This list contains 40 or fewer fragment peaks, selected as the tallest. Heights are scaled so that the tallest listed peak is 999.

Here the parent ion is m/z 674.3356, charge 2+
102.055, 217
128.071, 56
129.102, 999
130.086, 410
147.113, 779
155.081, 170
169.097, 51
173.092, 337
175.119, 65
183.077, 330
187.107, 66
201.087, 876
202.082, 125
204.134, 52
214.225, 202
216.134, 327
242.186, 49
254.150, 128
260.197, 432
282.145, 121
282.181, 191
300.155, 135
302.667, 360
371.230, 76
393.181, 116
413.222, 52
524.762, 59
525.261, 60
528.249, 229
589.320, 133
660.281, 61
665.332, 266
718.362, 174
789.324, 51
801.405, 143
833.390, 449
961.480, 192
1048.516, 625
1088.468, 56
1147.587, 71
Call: E[Methyl]GVSKDEAEELK, probability 90%
PTMs: methylation on E1
Molecular formula: C56H94N14O24
Share of listed intensity explained: 78%
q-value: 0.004
Measured neutral mass: 1346.657 Da
Peak annotations: y1 = 147.113, y2 = 260.197, y5 = 589.320, y6 = 718.362, y7 = 833.390, y8 = 961.480, y9 = 1048.516, y9++ = 524.762, y10 = 1147.587, b2 = 201.087, b3 = 300.155, b10 = 1088.468, y1-H2O = 129.102, y1-NH3 = 130.086, y2-H2O = 242.186, y3-H2O = 371.230, b2-H2O = 183.077, b3-H2O = 282.145, a2 = 173.092, precursor-H2O++ = 665.332, internal VS-H2O = 169.097, internal VS = 187.107, internal SK = 216.134, E immonium = 102.055, y9++ iso1 = 525.261

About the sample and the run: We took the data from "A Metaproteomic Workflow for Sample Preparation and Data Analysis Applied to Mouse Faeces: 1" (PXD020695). Sample details: organism: mouse gut metagenome; material: faeces. Peptides were generated by digestion with trypsin. Peptides were fragmented with HCD and the spectra were recorded on Q Exactive HF.